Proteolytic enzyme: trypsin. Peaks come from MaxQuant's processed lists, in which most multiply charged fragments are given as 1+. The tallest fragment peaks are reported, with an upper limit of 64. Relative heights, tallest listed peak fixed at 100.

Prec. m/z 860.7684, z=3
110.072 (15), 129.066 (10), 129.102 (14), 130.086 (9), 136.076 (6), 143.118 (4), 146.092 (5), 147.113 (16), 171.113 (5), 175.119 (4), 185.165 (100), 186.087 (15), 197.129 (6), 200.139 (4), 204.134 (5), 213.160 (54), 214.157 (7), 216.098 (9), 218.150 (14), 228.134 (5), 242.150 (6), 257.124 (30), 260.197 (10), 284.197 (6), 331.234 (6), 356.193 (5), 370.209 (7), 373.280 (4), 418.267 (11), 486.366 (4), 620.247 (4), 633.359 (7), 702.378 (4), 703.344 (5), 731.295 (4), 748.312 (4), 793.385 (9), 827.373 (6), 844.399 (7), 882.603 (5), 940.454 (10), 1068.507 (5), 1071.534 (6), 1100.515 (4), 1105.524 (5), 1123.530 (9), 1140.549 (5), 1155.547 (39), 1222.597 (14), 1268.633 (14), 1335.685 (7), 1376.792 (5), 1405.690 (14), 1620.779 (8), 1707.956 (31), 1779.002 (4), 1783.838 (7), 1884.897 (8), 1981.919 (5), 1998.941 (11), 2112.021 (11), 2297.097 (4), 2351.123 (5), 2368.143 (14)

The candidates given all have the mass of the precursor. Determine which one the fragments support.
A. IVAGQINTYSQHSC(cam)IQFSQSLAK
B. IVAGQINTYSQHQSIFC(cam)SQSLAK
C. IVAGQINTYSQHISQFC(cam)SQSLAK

Answer: C (IVAGQINTYSQHISQFC(cam)SQSLAK).

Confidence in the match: 99%
What each peak is:
y1 147.11
y2 218.15
y3 331.23
y4 418.27
y6 633.36
y7 793.39
y8 940.45
y9 1068.51
y10 1155.55
y11 1268.63
y12 1405.69
y12^2 703.34
y14 1620.78
y15 1783.84
y16 1884.90
y17 1998.94
y18 2112.02
y20 2297.10
y21 2368.14
b2 213.16
b3 284.20
y1-H2O 129.10
y1-NH3 130.09
y2-H2O 200.14
y17-NH3 1981.92
y20-NH3^2 1140.55
y21-NH3 2351.12
a2 185.17
int. AG 129.07
int. VA-CO 143.12
int. VA 171.11
int. GQ 186.09
int. QI-CO 214.16
int. NT 216.10
int. IN 228.13
int. QI 242.15
int. AGQ 257.12
int. QIN 356.19
int. AGQI 370.21
imm H 110.07
imm Y 136.08